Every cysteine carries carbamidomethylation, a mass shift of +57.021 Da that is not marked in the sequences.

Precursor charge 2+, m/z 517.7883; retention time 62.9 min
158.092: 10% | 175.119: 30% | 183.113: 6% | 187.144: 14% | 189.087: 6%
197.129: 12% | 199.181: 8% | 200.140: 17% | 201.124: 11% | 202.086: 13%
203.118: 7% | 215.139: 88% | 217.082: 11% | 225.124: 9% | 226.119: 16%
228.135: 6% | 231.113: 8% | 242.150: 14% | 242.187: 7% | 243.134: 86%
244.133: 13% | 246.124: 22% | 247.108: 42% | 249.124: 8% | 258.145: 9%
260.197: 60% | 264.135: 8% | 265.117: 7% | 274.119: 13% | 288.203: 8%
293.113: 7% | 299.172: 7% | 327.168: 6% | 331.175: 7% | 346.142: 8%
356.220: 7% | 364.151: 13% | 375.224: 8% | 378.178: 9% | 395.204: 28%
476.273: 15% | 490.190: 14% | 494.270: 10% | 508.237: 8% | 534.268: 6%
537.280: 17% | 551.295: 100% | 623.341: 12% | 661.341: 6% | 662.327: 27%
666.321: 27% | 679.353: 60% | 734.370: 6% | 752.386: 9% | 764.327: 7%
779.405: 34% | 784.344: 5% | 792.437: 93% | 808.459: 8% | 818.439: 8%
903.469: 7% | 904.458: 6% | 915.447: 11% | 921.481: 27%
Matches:
1) LELQGVGYR: 0.50
2) LEIQGVGYR: 0.50
Mass alone cannot separate the I and L versions.
Fragment matches under the best match:
* 158.09 = y1-NH3
* 175.12 = y1
* 215.14 = a2
* 225.12 = b2-H2O
* 242.15 = internal LQ
* 243.13 = b2
* 299.17 = internal LQG
* 356.22 = b3
* 378.18 = y3-NH3
* 395.20 = y3
* 494.27 = y4
* 534.27 = y5-NH3
* 551.30 = y5
* 623.34 = b6-NH3
* 662.33 = y6-NH3
* 679.35 = y6
* 792.44 = y7
* 903.47 = y8-H2O
* 904.46 = y8-NH3
* 921.48 = y8

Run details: The proteins were cleaved with trypsin. For these measurements the instrument was Q Exactive.